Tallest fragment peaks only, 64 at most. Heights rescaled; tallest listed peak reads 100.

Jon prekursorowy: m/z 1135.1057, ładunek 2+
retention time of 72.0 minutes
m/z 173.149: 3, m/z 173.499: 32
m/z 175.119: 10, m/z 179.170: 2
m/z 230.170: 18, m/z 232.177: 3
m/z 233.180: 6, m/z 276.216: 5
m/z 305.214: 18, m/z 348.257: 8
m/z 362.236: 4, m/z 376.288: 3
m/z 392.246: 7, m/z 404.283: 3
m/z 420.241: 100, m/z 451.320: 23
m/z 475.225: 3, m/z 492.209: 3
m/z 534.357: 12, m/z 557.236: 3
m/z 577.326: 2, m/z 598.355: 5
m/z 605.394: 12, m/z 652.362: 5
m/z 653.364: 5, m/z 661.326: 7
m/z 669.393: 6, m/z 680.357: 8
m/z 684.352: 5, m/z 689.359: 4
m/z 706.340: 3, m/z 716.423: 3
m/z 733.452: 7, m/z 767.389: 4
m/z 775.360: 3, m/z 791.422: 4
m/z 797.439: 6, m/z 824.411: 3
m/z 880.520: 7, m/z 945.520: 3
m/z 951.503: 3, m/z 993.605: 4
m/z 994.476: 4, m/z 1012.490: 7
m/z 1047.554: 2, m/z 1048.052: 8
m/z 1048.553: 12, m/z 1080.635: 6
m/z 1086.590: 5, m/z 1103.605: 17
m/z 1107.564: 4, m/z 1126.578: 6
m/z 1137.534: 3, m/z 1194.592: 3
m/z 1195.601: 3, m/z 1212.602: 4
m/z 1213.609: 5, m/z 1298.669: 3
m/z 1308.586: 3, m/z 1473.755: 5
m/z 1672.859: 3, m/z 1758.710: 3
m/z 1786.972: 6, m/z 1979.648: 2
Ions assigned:
y1 +K[TMTpro]	451.320
y2 +M[Oxidation]	598.355
y3 +A	669.393
b1 +[TMTpro]-D	420.241
b3 +PY	680.357
b4 +S	767.389
b5 +G	824.411
b7 +ST	1012.490
b9 +IS	1212.602
y2-CH4SO	534.357
y3-CH4SO	605.394
y4-CH4SO	733.452
y5-CH4SO	880.520
y6-CH4SO	993.605
y7-CH4SO	1080.635
b7-H2O	994.476
b8-H2O	1107.564
b9-H2O	1194.592
a1	392.246
a3	652.362
int. PYSGS	492.209
tag ion	305.214
b9-H2O isotope	1195.601
b9 isotope	1213.609
Potential peptides:
1) [TMTpro]-DPYSGSTISLFQAM[Oxidation]K[TMTpro] [99%]
Monoisotopic mass: 2268.1957 Da | Precursor mass error: +0.5 ppm | Matched intensity: 53% | Backbone bonds with an ion: 9 of 14 | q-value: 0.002 | Neutral mass: 2268.197 Da

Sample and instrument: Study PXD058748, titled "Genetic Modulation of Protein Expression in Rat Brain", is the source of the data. In terms of species, the sample is from Rattus norvegicus. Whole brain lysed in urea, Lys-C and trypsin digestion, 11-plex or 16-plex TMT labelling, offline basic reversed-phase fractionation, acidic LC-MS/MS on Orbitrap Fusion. Recorded for this sample: material: whole brain. Cleaved with trypsin. Spectra from Orbitrap Fusion, fragmentation method HCD.